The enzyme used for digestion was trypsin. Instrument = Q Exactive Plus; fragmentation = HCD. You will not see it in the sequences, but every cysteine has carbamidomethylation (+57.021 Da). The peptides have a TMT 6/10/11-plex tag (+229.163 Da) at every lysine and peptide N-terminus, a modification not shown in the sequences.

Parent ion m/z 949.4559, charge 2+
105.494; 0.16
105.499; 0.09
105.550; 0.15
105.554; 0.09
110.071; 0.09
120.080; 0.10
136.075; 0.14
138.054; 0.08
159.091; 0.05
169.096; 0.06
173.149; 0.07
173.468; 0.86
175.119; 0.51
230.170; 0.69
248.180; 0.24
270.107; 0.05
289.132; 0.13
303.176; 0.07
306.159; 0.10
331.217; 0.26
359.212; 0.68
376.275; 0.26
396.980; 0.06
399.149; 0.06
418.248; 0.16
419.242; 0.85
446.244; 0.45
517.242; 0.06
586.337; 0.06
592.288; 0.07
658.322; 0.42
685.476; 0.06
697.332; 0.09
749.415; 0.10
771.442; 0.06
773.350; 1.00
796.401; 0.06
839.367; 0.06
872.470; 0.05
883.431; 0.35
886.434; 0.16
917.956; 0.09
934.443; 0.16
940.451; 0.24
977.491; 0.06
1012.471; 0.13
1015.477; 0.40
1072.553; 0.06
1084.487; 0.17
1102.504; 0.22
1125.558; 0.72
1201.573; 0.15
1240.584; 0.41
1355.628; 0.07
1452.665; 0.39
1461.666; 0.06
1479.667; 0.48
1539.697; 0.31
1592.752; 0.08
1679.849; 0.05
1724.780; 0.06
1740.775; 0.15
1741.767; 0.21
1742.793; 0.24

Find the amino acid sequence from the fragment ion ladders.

The precursor at m/z 949.4559, charge 2+, has a neutral mass of 1896.897 Da.

The y ladder begins at 19.018 (water plus a proton) and is read from the C-terminus:
y1 175.119: +156.101 = R
y2 306.159: +131.040 = M
y3 419.242: +113.083 = L/I
y5 697.332: +278.090 = tentatively D + Y, or F + M, or M + M(+15.99), order unknown
y6 796.401: +99.069 = V
y7 883.431: +87.030 = S
y8 1012.471: +129.040 = E
y9 1125.558: +113.087 = L/I
y10 1240.584: +115.026 = D
y12 1452.665: +212.081 = tentatively D + P, order unknown
y13 1539.697: +87.032 = S
End of the y ladder to MH+: 358.21 = E with the terminal +229.16

b-ion ladder, read starting at the N-terminus, from a single proton (1.007):
b1 359.212: +358.205 = E with the terminal +229.16
b2 446.244: +87.032 = S
b4 658.322: +212.078 = tentatively D + P, order unknown
b5 773.350: +115.028 = D
b6 886.434: +113.084 = L/I
b7 1015.477: +129.043 = E
b8 1102.504: +87.027 = S
b9 1201.573: +99.069 = V
b11 1479.667: +278.094 = tentatively D + Y, or F + M, or M + M(+15.99), order unknown
b12 1592.752: +113.085 = L/I
From: last b ion; to: whole peptide (MH+ - H2O); difference: 287.14 = tentatively M + R, or T + W, order unknown

So far the sequence reads ES[gap 212.078]DLESV[gap 278.094]LMR, with masses in place of the unread parts. L stands for leucine or isoleucine, which have the same mass.

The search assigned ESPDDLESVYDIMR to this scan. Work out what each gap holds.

212.078 = PD (calculated 212.080)
278.094 = YD (calculated 278.090)
Its calculated mass is 1896.898 Da, and the precursor gives 1896.897.

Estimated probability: 0.99
Marked peaks:
Y immonium: 136.075
y1: 175.119
cleaved tag: 230.170
y2-NH3: 289.132
y2: 306.159
a1: 331.217
b1: 359.212
a2: 418.248
y3: 419.242
b2: 446.244
y4-NH3: 517.242
b4: 658.322
y5: 697.332
b5: 773.350
y6: 796.401
y7: 883.431
b6: 886.434
p-H2O(2+): 940.451
y8: 1012.471
b7: 1015.477
b8-H2O: 1084.487
b8: 1102.504
y9: 1125.558
b9: 1201.573
y10: 1240.584
y12: 1452.665
b11-H2O: 1461.666
b11: 1479.667
y13: 1539.697
b12: 1592.752